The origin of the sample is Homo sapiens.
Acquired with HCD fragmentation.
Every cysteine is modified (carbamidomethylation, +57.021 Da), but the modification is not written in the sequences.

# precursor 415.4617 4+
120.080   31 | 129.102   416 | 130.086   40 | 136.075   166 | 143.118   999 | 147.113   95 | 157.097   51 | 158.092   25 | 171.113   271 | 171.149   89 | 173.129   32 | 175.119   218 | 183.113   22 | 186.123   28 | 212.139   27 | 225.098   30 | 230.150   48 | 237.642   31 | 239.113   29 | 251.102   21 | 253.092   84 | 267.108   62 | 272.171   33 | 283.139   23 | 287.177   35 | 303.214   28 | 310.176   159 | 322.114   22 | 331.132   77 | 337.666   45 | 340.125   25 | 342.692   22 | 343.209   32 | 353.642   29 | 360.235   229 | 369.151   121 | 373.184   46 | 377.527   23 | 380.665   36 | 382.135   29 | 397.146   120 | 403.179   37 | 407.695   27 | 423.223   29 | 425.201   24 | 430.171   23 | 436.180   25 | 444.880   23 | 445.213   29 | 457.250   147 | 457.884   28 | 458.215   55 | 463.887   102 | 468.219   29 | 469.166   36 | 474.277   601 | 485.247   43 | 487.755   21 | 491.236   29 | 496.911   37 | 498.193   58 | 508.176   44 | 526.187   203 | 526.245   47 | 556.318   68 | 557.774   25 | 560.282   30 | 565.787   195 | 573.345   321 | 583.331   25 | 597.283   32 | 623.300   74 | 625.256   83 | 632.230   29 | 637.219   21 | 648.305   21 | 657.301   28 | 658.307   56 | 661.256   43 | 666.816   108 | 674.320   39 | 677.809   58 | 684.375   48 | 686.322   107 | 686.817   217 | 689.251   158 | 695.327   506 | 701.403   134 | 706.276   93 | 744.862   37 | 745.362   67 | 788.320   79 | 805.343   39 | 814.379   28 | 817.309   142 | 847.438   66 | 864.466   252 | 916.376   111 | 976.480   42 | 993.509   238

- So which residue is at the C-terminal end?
  Residue: arginine (R).

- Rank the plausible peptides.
  * AVVGSDHEYQVNGKR: confident, 99%

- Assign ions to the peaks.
  175.119 y1 +R | 303.214 y2 +K | 360.235 y3 +G | 474.277 y4 +N | 237.642 y4(2+) | 573.345 y5 +V | 287.177 y5(2+) | 701.403 y6 +Q | 864.466 y7 +Y | 993.509 y8 +E | 565.787 y9(2+) +H | 377.527 y9(3+) | 623.300 y10(2+) +D | 666.816 y11(2+) +S | 444.880 y11(3+) | 695.327 y12(2+) +G | 463.887 y12(3+) | 744.862 y13(2+) +V | 496.911 y13(3+) | 171.113 b2 +AV | 158.092 y1-NH3 | 343.209 y3-NH3 | 457.250 y4-NH3 | 556.318 y5-NH3 | 684.375 y6-NH3 | 342.692 y6-NH3(2+) | 847.438 y7-NH3 | 976.480 y8-NH3 | 658.307 y11-NH3(2+) | 686.322 y12-H2O(2+) | 686.817 y12-NH3(2+) | 648.305 b7-H2O | 143.118 a2 | 129.102 int(VG-CO) | 157.097 int(VG) | 186.123 int(GK) | 225.098 int(DH-CO) | 239.113 int(HE-CO) | 253.092 int(DH) | 267.108 int(HE) | 322.114 int(SDH-H2O) | 340.125 int(SDH) | 382.135 int(DHE) | 397.146 int(GSDH) | 430.171 int(HEY) | 469.166 int(SDHE) | 136.075 imm Y | 445.213 y11(3+) 13C | 745.362 y13(2+) 13C

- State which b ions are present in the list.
  b2.